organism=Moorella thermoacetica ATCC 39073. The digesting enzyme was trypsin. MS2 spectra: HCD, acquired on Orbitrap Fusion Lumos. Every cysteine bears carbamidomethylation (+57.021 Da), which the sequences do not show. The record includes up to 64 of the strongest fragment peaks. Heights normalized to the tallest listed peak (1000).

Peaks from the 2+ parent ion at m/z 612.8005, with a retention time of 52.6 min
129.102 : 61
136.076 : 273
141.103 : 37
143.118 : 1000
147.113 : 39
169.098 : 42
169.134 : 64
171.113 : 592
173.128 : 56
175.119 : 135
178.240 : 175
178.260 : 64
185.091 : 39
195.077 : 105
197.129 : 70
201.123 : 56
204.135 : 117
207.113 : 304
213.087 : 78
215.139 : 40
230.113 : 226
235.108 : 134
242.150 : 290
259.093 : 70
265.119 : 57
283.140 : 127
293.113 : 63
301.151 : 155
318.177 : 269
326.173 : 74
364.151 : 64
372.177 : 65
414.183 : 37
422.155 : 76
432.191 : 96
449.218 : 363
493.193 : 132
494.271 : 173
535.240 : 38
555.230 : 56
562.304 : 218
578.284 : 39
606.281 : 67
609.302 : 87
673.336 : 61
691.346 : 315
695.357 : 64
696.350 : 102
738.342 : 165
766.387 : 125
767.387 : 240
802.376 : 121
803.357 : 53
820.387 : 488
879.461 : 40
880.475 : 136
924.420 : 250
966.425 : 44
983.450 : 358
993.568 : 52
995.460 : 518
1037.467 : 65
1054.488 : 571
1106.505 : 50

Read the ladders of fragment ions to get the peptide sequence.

Precursor (2+) at m/z 612.8005: neutral mass 1223.586 Da.

The y ladder begins at 19.018 (water plus a proton) and is read from the C-terminus:
y1 147.113: +128.095 = K
y2 204.135: +57.022 = G
y3 318.177: +114.042 = N
y4 449.218: +131.041 = M
y5 562.304: +113.086 = L/I
y6 691.346: +129.042 = E
y7 820.387: +129.041 = E
y8 983.450: +163.063 = Y
y9 1054.488: +71.038 = A
Delta (MH+ - last y): 170.11 = a gap that may be A + V, or G + L/I (this step gives no order)

b-ion ladder, read starting at the N-terminus, from a single proton (1.007):
b2 171.113: +170.106 = a gap that may be A + V, or G + L/I (this step gives no order)
b3 242.150: +71.037 = A

Partial sequence: <gap 170.106>AYEELMNGK. I and L are not distinguished.

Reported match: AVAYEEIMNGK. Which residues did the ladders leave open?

Gap 170.106 -> AV (170.106)
Its calculated mass is 1223.586 Da, and the precursor gives 1223.586.

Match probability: 99%
Peak annotations:
- 129.102: y1-H2O
- 136.076: imm Y
- 143.118: a2
- 147.113: y1
- 171.113: b2
- 204.135: y2
- 207.113: int(AY-CO)
- 235.108: int(AY)
- 242.150: b3
- 259.093: int(EE)
- 265.119: int(YE-CO)
- 293.113: int(YE)
- 301.151: y3-NH3
- 318.177: y3
- 364.151: int(AYE)
- 372.177: int(EEI)
- 422.155: int(YEE)
- 432.191: y4-NH3
- 449.218: y4
- 493.193: int(AYEE)
- 535.240: int(YEEI)
- 562.304: y5
- 673.336: y6-H2O
- 691.346: y6
- 802.376: y7-H2O
- 803.357: y7-NH3
- 820.387: y7
- 966.425: y8-NH3
- 983.450: y8
- 1037.467: y9-NH3
- 1054.488: y9